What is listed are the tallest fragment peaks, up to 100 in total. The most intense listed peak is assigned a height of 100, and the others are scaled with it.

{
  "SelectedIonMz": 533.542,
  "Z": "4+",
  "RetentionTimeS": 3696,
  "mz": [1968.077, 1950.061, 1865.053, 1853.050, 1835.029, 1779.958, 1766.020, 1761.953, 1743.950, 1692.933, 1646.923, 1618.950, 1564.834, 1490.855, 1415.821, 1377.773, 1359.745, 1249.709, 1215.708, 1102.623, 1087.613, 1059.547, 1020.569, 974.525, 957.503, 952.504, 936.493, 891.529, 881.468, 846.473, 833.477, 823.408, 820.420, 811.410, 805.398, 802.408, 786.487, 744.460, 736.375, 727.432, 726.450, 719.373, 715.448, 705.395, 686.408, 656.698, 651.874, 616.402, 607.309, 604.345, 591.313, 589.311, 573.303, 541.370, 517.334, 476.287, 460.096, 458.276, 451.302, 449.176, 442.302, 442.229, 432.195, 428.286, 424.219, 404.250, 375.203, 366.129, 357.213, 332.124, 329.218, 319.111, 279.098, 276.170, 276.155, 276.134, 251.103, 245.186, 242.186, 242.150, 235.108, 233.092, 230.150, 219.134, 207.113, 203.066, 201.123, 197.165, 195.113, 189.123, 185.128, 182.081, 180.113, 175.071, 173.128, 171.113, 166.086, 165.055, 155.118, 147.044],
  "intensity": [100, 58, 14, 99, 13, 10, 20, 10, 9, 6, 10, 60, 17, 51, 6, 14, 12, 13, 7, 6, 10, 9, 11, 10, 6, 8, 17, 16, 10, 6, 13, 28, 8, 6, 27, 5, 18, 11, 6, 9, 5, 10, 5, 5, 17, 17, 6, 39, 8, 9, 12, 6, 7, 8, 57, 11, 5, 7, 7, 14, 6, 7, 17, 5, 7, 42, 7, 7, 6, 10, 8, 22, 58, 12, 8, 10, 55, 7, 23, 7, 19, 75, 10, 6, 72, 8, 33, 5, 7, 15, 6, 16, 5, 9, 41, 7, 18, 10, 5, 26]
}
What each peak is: y2 = 189.12, y3 = 276.16, y4 = 404.25, y5 = 517.33, y6 = 616.40, y7 = 744.46, y8 = 891.53, y9 = 1020.57, y11 = 1249.71, y12 = 1377.77, y13 = 1490.86, y14 = 1618.95, y15 = 1766.02, y16 = 1853.05, y17 = 1968.08, y17^3 = 656.70, b2 = 279.10, b3 = 366.13, y2-H2O = 171.11, y7-H2O = 726.45, y7-NH3 = 727.43, y16-H2O = 1835.03, y17-H2O = 1950.06, a2 = 251.10, int. SL-CO = 173.13, int. DS-CO = 175.07, int. SL = 201.12, int. DS = 203.07, int. SF-CO = 207.11, int. TK = 230.15, int. SF = 235.11, int. LQ = 242.15, int. KL = 242.19, int. FQ = 276.13, int. FK = 276.17, int. LKS = 329.22, int. FQV = 375.20, int. VLKS = 428.29, int. LKSL = 442.30, int. SFKL = 476.29
Interpretation: YDSFKLQTKEFQVLKSLG, probability 0.99
Mods: none | Elemental formula: C99H155N23O29 | Theoretical neutral mass: 2130.1361 Da | Share of listed intensity explained: 61% | Bonds covered: 15 of 17 | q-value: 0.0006 | Protein: Beta-galactoside alpha-2,6-sialyltransferase 1 (ST6GAL1, P15907) | Protein's organism: Homo sapiens | Observed mass: 2130.139 Da | Residues whose order the peaks leave open: T8-K9, L17-G18
Apparently also in the isolation window: KAFNQFSIL, charge 2, m/z 534.30; its peaks: y2 = 245.19, b5 = 589.31, b6 = 736.38, b7 = 823.41, b8 = 936.49

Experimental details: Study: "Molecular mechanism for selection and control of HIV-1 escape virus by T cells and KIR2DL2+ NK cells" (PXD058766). Organisms in this study: Homo sapiens and Human immunodeficiency virus 1. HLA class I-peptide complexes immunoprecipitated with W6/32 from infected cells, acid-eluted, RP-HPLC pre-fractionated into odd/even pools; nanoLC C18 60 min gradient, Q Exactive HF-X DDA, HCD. Sample details: strain: CD4.221-C*12:02; material: B lymphoblastoid cells; treatment: HIV-1 NL4-3 PolV472A infection; genotype: virus Pol V472A mutant; time: 3 days post infection; extract: HLA class I peptides (W6/32 immunoprecipitation); fraction: even fraction pool. The spectra come from peptides that were not subjected to protease digestion.